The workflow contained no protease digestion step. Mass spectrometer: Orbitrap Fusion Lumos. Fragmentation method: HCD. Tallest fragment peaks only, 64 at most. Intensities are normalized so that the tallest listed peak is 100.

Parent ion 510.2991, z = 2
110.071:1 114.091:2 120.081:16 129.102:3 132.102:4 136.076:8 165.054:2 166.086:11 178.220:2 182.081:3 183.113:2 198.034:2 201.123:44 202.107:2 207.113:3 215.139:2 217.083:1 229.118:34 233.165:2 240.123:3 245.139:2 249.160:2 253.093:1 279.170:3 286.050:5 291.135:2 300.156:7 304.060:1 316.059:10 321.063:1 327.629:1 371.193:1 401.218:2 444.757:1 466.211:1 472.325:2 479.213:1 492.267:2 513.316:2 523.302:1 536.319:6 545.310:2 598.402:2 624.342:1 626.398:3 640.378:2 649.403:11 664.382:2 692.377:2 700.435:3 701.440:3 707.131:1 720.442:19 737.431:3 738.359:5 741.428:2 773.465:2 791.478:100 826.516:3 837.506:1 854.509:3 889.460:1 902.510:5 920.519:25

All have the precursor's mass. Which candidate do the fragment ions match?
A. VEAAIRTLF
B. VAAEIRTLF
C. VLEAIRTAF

A, which is VEAAIRTLF. b and y ions matched: 13 for A, 9 for B and 3 for C.

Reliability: confident
Fragment assignments: 120.081 [Imm-F]; 166.086 [y1]; 201.123 [a2]; 215.139 [internal TL]; 229.118 [b2]; 279.170 [y2]; 300.156 [b3]; 371.193 [b4]; 536.319 [y4]; 640.378 [b6]; 649.403 [y5]; 720.442 [y6]; 741.428 [b7]; 773.465 [y7-H2O]; 791.478 [y7]; 826.516 [a8]; 854.509 [b8]; 902.510 [y8-H2O]; 920.519 [y8]